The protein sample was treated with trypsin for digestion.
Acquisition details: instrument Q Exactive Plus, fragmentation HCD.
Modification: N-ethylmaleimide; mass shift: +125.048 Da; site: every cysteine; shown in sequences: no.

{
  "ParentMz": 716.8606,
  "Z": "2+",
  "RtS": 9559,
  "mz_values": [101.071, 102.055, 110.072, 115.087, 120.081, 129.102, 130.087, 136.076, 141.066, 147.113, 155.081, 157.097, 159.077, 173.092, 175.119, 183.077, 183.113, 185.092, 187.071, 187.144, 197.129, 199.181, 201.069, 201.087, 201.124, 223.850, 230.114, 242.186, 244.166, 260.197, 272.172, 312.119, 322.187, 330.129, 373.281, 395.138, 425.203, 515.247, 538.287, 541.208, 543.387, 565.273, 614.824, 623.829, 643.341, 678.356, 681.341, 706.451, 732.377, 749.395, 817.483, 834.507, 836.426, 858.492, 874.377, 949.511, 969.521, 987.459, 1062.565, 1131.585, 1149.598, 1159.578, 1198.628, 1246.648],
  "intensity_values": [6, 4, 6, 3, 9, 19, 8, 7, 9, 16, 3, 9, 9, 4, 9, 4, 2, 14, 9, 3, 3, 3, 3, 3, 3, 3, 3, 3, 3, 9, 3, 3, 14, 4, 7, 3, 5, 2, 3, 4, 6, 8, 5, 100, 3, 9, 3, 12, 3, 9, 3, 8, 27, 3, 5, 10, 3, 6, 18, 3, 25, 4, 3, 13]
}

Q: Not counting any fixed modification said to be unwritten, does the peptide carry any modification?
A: Modifications to report: none.

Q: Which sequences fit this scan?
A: ADPSCQYGLLLK (0.99)

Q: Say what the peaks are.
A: y10(2+) at 623.83, y9 at 1149.60, y1-H2O at 129.10, y8 at 1062.57, y1 at 147.11, PS internal at 185.09, y10 at 1246.65, y6 at 706.45, y2 at 260.20, b2 at 187.07, a2 at 159.08, PS-CO internal at 157.10, y1-NH3 at 130.09, y7 at 834.51, Imm-Y at 136.08, y3 at 373.28, y5 at 543.39, Imm-Q at 101.07, y10-H2O(2+) at 614.82, PSCQ internal at 541.21, y2-H2O at 242.19, y11(2+) at 681.34, y7-NH3 at 817.48, y9-H2O at 1131.59